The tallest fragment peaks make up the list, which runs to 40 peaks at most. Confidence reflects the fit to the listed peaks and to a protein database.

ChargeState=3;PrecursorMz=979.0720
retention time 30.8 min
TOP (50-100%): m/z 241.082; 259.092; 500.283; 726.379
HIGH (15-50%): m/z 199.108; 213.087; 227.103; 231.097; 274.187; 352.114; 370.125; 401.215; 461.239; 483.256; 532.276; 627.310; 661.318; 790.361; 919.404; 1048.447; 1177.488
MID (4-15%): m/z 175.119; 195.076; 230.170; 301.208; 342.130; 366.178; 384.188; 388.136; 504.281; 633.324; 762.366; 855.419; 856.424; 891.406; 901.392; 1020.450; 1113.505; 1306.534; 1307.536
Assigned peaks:
y2	274.187
y4	500.283
y6	726.379
y7	855.419
y9	1113.505
b1	301.208
b2	461.239
b3	532.276
b4	661.318
b5	790.361
b6	919.404
b7	1048.447
b8	1177.488
b9	1306.534
y4-NH3	483.256
b6-H2O	901.392
a3	504.281
a4	633.324
a5	762.366
a6	891.406
a7	1020.450
internal-EP-CO	199.108
internal-EP	227.103
internal-EE-CO	231.097
internal-EE-H2O	241.082
internal-EE	259.092
internal-EEE-H2O	370.125
internal-EEE	388.136
intact tag	230.170
b9 isotope	1307.536
Potential peptides:
- (+229.16)-AC(+57.02)AEEEEEEEEEEEEEPEPERV (99%)
Formula: C115[13C]4H180N27[15N]O56S
Neutral mass: 2934.194 Da

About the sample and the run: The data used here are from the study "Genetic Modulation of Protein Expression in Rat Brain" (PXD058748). Sample species: Rattus norvegicus. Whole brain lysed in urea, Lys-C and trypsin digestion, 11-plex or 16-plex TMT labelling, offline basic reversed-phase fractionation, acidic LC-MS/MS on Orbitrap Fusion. The sample: material: whole brain. Digestion protease: trypsin. MS2 spectra: HCD, acquired on Orbitrap Fusion.